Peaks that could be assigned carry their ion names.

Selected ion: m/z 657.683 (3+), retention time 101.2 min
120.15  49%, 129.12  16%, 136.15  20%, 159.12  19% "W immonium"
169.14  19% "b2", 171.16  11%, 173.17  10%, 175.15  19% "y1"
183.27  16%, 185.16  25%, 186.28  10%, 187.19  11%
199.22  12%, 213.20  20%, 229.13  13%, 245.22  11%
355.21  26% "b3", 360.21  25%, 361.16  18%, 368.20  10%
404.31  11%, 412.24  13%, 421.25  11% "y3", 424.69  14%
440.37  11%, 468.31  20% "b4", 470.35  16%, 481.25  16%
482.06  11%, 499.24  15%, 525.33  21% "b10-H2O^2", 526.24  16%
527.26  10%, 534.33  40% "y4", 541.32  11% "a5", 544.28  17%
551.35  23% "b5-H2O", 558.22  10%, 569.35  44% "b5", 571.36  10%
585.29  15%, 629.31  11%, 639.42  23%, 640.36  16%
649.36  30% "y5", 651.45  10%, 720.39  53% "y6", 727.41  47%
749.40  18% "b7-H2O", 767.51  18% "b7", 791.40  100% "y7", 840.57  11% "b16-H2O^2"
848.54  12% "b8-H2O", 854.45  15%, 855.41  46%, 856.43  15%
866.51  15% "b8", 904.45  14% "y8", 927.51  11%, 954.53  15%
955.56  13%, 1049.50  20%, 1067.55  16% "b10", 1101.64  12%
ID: PAWLTPTVNSIAADLM[+15.9949]VR
Est. probability: 99%
PTMs: oxidation on M16
Molecular formula: C88H143N23O26S
Calculated monoisotopic mass: 1970.0295 Da
Explained intensity: 43%
Bond coverage: 13 of 17

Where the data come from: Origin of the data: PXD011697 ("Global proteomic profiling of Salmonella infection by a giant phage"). The study asks whether mass spectrometry can characterise the proteome of the giant Salmonella phage SPN3US during liquid infection of Salmonella Typhimurium. Cultures were infected with phage or mock-infected with buffer and sampled at several time points after infection. Whole-cell proteins were separated by SDS-PAGE and each lane was cut into slices for LC-MS/MS. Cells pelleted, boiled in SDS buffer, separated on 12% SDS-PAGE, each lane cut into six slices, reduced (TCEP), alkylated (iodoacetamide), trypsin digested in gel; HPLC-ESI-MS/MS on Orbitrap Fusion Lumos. Conditions of this sample: organism: Salmonella enterica serovar Typhimurium; material: cells; medium: M9CA medium with glucose. The digest was prepared with trypsin. The data come from Orbitrap Fusion Lumos. Expect fragment mass errors of up to 0.5 m/z.